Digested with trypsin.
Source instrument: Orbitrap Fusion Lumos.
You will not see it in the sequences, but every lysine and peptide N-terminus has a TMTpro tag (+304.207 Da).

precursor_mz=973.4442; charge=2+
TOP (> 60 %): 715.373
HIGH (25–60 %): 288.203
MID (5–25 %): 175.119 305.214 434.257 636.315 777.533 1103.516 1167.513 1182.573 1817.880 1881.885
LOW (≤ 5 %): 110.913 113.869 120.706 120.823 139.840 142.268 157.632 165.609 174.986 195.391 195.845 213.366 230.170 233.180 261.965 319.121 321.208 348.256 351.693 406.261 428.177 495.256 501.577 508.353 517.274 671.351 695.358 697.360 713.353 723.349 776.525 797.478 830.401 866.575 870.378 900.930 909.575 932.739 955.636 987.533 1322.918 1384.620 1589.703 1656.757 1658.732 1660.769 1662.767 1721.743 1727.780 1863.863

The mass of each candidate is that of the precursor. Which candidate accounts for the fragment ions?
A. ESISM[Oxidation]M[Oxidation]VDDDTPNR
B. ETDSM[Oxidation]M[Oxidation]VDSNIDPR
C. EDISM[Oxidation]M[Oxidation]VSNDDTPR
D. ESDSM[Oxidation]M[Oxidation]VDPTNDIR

D. Matched b and y ions by option: 2 for A, 2 for B, 2 for C and 9 for D.

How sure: 99%
Annotated peaks: 175.119 = y1, 288.203 = y2, 305.214 = cleaved tag, 406.261 = a1, 428.177 = int(DPTN), 434.257 = b1, 517.274 = y4, 636.315 = b3, 697.360 = y6-H2O, 715.373 = y6, 723.349 = b4, 830.401 = y7, 870.378 = b5, 1167.513 = b8-CH4SO